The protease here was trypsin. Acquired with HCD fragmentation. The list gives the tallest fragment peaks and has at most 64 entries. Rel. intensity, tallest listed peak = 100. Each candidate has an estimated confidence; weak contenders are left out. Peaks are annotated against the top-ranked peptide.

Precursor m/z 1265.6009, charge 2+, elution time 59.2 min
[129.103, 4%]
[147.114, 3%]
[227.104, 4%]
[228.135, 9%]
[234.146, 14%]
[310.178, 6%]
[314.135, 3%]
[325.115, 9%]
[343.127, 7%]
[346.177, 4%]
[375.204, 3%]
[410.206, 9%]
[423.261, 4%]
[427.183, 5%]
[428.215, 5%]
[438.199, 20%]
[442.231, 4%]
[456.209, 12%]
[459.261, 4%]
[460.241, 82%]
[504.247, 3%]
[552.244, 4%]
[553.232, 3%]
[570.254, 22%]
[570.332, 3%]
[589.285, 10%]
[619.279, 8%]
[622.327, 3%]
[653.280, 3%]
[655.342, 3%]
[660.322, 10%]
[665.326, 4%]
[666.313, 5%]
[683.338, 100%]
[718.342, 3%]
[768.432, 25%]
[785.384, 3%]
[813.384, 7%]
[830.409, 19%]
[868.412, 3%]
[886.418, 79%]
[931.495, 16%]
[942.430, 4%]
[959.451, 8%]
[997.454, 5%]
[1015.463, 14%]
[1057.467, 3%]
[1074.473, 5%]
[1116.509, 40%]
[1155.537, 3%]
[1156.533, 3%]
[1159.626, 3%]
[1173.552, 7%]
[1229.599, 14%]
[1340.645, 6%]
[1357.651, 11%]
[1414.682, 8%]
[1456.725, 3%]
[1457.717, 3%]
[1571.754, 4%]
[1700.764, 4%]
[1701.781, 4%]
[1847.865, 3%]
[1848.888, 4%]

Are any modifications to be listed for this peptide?
Yes. On the peptide: cyclisation to pyroglutamate on the N-terminus.

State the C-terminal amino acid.
K, that is, lysine.

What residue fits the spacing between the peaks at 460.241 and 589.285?
Subtraction gives 129.044, which matches the residue mass of glutamate (E) (129.043).

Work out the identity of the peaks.
  147.114 y1 +K
  234.146 y2 +S
  460.241 y4 +PE
  589.285 y5 +E
  660.322 y6 +A
  886.418 y8 +PE
  1015.463 y9 +E
  1116.509 y10 +T
  1229.599 y11 +I
  1357.651 y12 +Q
  1456.725 y13 +V
  1571.754 y14 +D
  1847.865 y16 +FE
  343.127 b4
  456.209 b5 +L
  570.254 b6 +N
  683.338 b7 +L
  830.409 b8 +F
  959.451 b9 +E
  1074.473 b10 +D
  1173.552 b11 +V
  1414.682 b13 +QI
  129.103 y1-H2O
  442.231 y4-H2O
  868.412 y8-H2O
  997.454 y9-H2O
  325.115 b4-H2O
  438.199 b5-H2O
  552.244 b6-H2O
  553.232 b6-NH3
  665.326 b7-H2O
  666.313 b7-NH3
  813.384 b8-NH3
  942.430 b9-NH3
  1155.537 b11-H2O
  1156.533 b11-NH3
  428.215 a5
  655.342 a7
  227.104 internal EP
  228.135 internal LN
  314.135 internal PES
  375.204 internal NLF
  427.183 internal EPEA
  504.247 internal NLFE
  653.280 internal PEAEPE
  1457.717 y13 isotope

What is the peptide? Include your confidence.
[Gln->pyro-Glu]-QGSSLNLFEDVQITEPEAEPESK
Confidence: confident
Could also be: none close

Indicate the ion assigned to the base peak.
m/z 683.338 is b7: the first 7 residues (QGSSLNL), charge 1+.

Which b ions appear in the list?
b4, b5, b6, b7, b8, b9, b10, b11 and b13.

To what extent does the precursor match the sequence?
Calc. m/z 1265.5952, error +4.5 ppm.